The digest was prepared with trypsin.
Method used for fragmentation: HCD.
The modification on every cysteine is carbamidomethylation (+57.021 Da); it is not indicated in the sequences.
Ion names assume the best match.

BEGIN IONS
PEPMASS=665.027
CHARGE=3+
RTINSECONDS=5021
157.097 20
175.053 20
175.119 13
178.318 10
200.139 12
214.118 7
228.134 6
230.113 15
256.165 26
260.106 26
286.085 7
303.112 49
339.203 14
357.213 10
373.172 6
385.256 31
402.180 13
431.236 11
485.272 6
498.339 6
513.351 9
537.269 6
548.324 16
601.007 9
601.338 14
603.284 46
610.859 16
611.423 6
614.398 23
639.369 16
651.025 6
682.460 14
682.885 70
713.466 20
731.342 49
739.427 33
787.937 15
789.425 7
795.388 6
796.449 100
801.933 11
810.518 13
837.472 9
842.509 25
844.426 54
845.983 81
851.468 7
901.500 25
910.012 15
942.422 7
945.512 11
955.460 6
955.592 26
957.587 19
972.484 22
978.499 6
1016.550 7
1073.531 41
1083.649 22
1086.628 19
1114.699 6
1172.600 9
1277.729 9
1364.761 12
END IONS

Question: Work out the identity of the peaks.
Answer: 175.053 is b1; 175.119 is y1; 200.139 is int(QV-CO); 214.118 is int(VN); 228.134 is int(QV); 286.085 is b2-NH3; 303.112 is b2; 385.256 is y3; 402.180 is b3; 513.351 is y4; 610.859 is y10^2+; 614.398 is y5; 639.369 is y11^2+; 682.885 is y12^2+; 713.466 is y6; 739.427 is y13^2+; 787.937 is y14-NH3^2+; 796.449 is y14^2+; 837.472 is y15-NH3^2+; 842.509 is y7; 844.426 is b15-H2O^2+; 845.983 is y15^2+; 901.500 is y16-NH3^2+; 910.012 is y16^2+; 955.592 is y8; 1083.649 is y9; 1277.729 is y11; 1364.761 is y12

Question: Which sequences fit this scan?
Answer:
1. (carb)-MQVNISGHQLEVTKPLR - 90%

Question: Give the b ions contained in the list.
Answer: b1, b2 and b3.

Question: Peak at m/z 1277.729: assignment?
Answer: The signal at m/z 1277.729 corresponds to y11, namely the last 11 residues (GHQLEVTKPLR), charge 1+.

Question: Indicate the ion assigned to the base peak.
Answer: Ion y14^2+ is the peak at m/z 796.449: the last 14 residues (NISGHQLEVTKPLR), charge 2+.